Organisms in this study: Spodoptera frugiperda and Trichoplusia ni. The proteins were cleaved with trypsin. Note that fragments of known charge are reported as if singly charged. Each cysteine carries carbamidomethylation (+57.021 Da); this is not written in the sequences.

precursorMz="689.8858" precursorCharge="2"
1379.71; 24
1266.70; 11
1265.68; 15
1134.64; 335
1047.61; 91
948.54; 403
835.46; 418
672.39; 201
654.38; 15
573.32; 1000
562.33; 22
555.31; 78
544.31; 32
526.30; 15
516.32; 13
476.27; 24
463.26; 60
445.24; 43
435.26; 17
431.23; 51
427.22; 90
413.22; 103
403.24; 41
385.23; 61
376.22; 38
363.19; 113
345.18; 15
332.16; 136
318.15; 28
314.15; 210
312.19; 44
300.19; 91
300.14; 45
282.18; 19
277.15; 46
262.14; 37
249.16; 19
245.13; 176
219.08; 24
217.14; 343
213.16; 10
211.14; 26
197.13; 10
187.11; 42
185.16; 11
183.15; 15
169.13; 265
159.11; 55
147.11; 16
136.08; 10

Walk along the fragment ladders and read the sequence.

Precursor (2+) at m/z 689.8858: neutral mass 1377.757 Da.

From the C-terminus, the y series, with water plus one proton (19.018) as its origin:
y1 147.11: +128.09 = K
y2 262.14: +115.03 = D
y3 363.19: +101.05 = T
y4 476.27: +113.08 = L/I
y5 573.32: +97.05 = P
y6 672.39: +99.07 = V
y7 835.46: +163.07 = Y
y8 948.54: +113.08 = L/I
y9 1047.61: +99.07 = V
y10 1134.64: +87.03 = S
y11 1265.68: +131.04 = M
What remains between the final y ion and the whole peptide (MH+)? 113.08 = L/I

b series read N-terminus first; origin at a proton (1.007):
b2 245.13: +244.12 = perhaps F + P, or L/I + M (order unknown)
b3 332.16: +87.03 = S
b4 431.23: +99.07 = V
b5 544.31: +113.08 = L/I

Peptide match LMSVIYVPLTDK; calc. mass 1377.758 Da. Note that the steps do not separate L from I.

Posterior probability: 99%
Fragment annotation: 147.11 (y1) | 262.14 (y2) | 363.19 (y3) | 476.27 (y4) | 573.32 (y5) | 672.39 (y6) | 835.46 (y7) | 948.54 (y8) | 1047.61 (y9) | 1134.64 (y10) | 1265.68 (y11) | 245.13 (b2) | 332.16 (b3) | 431.23 (b4) | 544.31 (b5) | 345.18 (y3-H2O) | 555.31 (y5-H2O) | 654.38 (y6-H2O) | 314.15 (b3-H2O) | 413.22 (b4-H2O) | 217.14 (a2) | 403.24 (a4) | 516.32 (a5) | 159.11 (internal SV-CO) | 169.13 (internal VP-CO) | 183.15 (internal PL-CO) | 185.16 (internal VI-CO) | 187.11 (internal SV) | 197.13 (internal VP) | 211.14 (internal PL) | 213.16 (internal VI) | 219.08 (internal MS) | 249.16 (internal IY-CO) | 277.15 (internal IY) | 282.18 (internal SVI-H2O) | 300.14 (internal MSV-H2O) | 300.19 (internal SVI) | 312.19 (internal PLT) | 318.15 (internal MSV) | 376.22 (internal VIY) | 427.22 (internal PLTD) | 463.26 (internal SVIY) | 136.08 (Imm-Y)